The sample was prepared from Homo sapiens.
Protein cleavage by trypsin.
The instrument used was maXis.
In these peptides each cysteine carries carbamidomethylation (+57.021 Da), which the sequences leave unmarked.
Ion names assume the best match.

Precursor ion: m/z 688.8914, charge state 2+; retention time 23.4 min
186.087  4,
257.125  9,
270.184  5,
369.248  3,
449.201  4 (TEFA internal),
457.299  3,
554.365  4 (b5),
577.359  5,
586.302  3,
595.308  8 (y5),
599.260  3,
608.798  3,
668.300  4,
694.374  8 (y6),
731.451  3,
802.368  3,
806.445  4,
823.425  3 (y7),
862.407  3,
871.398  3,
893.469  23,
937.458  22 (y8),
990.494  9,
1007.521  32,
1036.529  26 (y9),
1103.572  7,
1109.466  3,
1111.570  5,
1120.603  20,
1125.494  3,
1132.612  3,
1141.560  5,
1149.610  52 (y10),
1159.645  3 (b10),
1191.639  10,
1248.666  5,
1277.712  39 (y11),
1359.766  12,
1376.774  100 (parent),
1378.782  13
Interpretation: VKLVNEVTEFAK
Assignment confidence: 99%
Monoisotopic mass: 1375.7711 Da; Share of listed intensity explained: 56%; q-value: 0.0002; Cleavage: one end was not made by the enzyme; Stretches of unproven order: T8-F10, A11-K12